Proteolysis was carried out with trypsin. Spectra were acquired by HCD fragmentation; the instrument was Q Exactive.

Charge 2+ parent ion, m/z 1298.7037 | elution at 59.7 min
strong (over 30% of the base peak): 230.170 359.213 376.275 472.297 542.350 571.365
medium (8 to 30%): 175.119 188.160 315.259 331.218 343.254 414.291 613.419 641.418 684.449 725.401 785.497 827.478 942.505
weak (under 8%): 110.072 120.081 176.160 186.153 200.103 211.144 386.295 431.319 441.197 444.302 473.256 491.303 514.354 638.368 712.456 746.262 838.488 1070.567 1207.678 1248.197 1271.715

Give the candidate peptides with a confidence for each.
- [TMT6plex]-LAQVADDGAFTAGLAQLSFDK[TMT6plex]: confident

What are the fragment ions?
- whole tag, 230.170
- y1, 376.275
- b3, 542.350
- b2, 414.291
- b1, 343.254
- a1, 315.259
- b6, 827.478
- b4, 641.418
- b7, 942.505
- a4, 613.419
- y4, 725.401
- F immonium, 120.081
- a3, 514.354
- y3, 638.368
- y2, 491.303
- b9, 1070.567
- int AQ, 200.103
- a2, 386.295
- b5, 712.456
- y5, 838.488
- y9, 1207.678

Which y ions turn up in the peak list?
y1, y2, y3, y4, y5 and y9.

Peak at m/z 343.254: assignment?
That's b1 at m/z 343.254, in other words the first residue (L), charge 1+.